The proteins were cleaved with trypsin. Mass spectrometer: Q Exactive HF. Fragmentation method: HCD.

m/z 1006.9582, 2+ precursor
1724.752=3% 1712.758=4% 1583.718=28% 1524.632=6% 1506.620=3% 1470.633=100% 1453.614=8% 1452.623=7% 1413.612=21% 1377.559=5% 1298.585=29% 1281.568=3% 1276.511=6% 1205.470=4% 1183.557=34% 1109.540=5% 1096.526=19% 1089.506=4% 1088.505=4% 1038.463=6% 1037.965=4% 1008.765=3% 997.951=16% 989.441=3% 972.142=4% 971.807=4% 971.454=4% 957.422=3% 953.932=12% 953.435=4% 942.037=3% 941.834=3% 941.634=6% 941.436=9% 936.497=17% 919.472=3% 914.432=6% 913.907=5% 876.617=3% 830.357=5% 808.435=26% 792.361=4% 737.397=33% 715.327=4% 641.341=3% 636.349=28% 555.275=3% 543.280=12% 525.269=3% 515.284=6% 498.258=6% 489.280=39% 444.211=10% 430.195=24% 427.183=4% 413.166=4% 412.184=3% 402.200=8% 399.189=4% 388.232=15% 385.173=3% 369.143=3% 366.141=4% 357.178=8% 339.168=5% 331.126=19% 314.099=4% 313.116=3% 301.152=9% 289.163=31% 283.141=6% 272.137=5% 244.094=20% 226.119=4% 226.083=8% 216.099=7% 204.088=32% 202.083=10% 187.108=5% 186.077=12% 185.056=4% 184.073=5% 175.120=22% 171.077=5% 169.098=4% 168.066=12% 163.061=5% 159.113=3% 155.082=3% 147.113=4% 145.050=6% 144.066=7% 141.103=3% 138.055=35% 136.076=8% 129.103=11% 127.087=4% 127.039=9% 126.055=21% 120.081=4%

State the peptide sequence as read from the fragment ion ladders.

With m/z 1006.9582 and charge 2+, the precursor has a neutral mass of 2011.902 Da.

Reading from the C-terminal end, the y series starts at water plus a proton (19.018):
y1 175.120: +156.102 = R
y2 289.163: +114.043 = N
y3 388.232: +99.069 = V
y4 489.280: +101.048 = T
y5 636.349: +147.069 = F
y6 737.397: +101.048 = T
y7 808.435: +71.038 = A
y8 936.497: +128.062 = Q
y9 1096.526: +160.029 = C(+57.02)
y10 1183.557: +87.031 = S
y11 1298.585: +115.028 = D
y12 1413.612: +115.027 = D
y13 1470.633: +57.021 = G
y14 1583.718: +113.085 = L/I
y15 1712.758: +129.040 = E
How far from the last y ion to MH+? 300.15 = a gap, left open

From a start of one proton (1.007), the b ions read from the N-terminal end:
b2 187.108: +186.101 = possibly S + V
b3 301.152: +114.044 = N
b4 430.195: +129.043 = E
b5 543.280: +113.085 = L/I
b7 715.327: +172.047 = possibly D + G
b8 830.357: +115.030 = D
b? 1205.470: +375.113 = a gap, left open
b? 1276.511: +71.041 = A
b? 1377.559: +101.048 = T
b? 1524.632: +147.073 = F
b? 1724.752: +200.120 = possibly L/I + S, or T + V
Subtract the last b ion from the whole peptide (MH+, less water): 270.15 = possibly N + R

The steps fix {186.101}NELGDDSC(cam)QATFTVNR, where a mass stands for residues that they leave open. Mass does not tell L from I, so L stands for either.

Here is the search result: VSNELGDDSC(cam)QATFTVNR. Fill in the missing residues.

- VS: calculated 186.100, observed 186.101
The peptide's calculated mass is 2011.891 Da.

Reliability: 99%
Fragment matches:
  175.12 y1
  289.16 y2
  388.23 y3
  489.28 y4
  636.35 y5
  737.40 y6
  808.44 y7
  936.50 y8
  1096.53 y9
  1183.56 y10
  1298.59 y11
  1413.61 y12
  1470.63 y13
  1583.72 y14
  792.36 y14^2
  1712.76 y15
  913.91 y16^2
  957.42 y17^2
  187.11 b2
  301.15 b3
  430.20 b4
  543.28 b5
  715.33 b7
  830.36 b8
  1205.47 b11
  1276.51 b12
  1377.56 b13
  1524.63 b14
  1724.75 b16
  272.14 y2-17
  919.47 y8-17
  1281.57 y11-17
  1452.62 y13-18
  1453.61 y13-17
  169.10 b2-18
  283.14 b3-18
  412.18 b4-18
  413.17 b4-17
  525.27 b5-18
  1506.62 b14-18
  159.11 a2
  402.20 a4
  515.28 a5
  997.95 parent-18^2
  184.07 int(SN-18)
  202.08 int(SN)
  216.10 int(NE-28)
  226.08 int(NE-18)
  244.09 int(NE)
  313.12 int(SNE-18)
  331.13 int(SNE)
  339.17 int(NEL-18)
  357.18 int(NEL)
  444.21 int(SNEL)
  120.08 imm F